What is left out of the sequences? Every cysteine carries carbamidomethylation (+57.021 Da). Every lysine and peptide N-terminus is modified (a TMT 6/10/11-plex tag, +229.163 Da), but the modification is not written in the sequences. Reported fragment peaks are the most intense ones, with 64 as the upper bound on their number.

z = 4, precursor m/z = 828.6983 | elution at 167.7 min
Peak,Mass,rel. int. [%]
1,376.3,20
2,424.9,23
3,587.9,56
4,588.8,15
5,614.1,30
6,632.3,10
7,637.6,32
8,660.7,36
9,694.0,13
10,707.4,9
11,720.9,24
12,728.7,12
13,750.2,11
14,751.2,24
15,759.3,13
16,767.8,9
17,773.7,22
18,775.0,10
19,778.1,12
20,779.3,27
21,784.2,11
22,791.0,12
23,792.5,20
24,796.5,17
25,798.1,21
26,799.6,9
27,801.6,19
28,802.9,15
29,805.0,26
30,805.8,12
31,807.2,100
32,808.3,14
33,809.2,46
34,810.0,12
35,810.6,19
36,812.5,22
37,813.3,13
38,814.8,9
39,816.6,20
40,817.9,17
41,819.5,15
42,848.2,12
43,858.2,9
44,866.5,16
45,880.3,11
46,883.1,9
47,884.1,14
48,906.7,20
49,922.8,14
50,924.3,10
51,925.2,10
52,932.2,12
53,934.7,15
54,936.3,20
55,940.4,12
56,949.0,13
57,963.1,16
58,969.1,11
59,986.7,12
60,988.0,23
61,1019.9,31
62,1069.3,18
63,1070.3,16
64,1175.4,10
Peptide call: NIQVDEANLLTWQGLIVPDNPPYDK as its M+1 isotope (confidence 0.75)
Observed mass: 3310.764 Da (M+1 peak)
Assignments:
mz,ion
376.3,y1
424.9,y5 2+
587.9,y8 2+
637.6,y9 2+
779.3,y12 2+
936.3,y14 2+
986.7,y15 2+
799.6,b5
614.1,b9 2+
906.7,b14 2+
963.1,b15 2+
1019.9,b16 2+
1069.3,b17 2+
1175.4,b19 2+

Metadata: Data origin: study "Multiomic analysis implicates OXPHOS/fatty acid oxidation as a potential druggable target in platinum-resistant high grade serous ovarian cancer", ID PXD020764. Derived from Homo sapiens. Recorded for this sample: material: cells; health: high grade serous ovarian cancer; extract: acetyl-lysine peptide enrichment (acetylome); multiplexed conditions: cell line pairs (platinum-sensitive and resistant), carboplatin 8 h, 24 h or vehicle, plus bridge channel. Enzymatic digestion was performed using trypsin. The mass spectrometer used was Orbitrap Fusion, with CID as the fragmentation method. Fragments were measured at unit resolution, so match them within 0.5 m/z.